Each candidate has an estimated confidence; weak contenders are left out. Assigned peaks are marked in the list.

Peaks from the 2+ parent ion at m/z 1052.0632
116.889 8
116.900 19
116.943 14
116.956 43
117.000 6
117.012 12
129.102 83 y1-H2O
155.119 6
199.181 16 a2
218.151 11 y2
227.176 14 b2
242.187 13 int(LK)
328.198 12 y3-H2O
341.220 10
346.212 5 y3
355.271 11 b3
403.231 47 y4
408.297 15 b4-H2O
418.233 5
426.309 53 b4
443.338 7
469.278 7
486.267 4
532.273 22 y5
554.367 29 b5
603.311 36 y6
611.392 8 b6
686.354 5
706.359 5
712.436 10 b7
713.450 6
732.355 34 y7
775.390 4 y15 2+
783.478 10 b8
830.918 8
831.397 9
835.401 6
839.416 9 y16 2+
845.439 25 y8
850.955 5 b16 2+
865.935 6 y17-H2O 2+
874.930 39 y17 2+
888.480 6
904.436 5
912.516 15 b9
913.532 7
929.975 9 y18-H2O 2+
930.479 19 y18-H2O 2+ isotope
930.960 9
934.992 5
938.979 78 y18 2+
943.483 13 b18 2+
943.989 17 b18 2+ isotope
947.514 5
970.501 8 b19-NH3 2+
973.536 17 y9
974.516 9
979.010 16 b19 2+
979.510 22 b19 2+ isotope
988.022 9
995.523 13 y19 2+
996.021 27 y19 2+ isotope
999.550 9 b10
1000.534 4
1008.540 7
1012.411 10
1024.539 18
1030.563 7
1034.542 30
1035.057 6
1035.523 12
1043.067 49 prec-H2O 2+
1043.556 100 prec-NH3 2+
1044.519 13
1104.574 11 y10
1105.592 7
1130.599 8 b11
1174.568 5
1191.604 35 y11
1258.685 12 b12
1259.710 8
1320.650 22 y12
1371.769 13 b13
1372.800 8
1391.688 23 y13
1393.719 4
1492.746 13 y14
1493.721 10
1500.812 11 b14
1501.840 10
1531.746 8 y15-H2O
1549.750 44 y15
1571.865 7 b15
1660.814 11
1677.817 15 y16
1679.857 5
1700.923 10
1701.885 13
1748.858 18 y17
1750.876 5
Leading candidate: ILKAQGTAESMKIEAEGQAK (near certain)
Modifications: none
Molecular formula: C89H155N25O31S
Calculated monoisotopic mass: 2102.1042 Da
Cleavages seen: 19 of 19
Source protein: Band 7 protein:Stomatin (MMP1036, Q6LYF5)
Species: Methanococcus maripaludis
Precursor neutral mass: 2102.112 Da

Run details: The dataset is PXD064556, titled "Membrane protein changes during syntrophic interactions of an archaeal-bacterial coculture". Species in the dataset: Nitratidesulfovibrio vulgaris str. Hildenborough and Methanococcus maripaludis S2. Conditions of this sample: treatment: monoculture; material: whole cells; medium: CCMA medium, anaerobic, 37 °C; time: stationary phase. Enzyme: trypsin. The measurements used Orbitrap Exploris 480 as the mass spectrometer and HCD for fragmentation.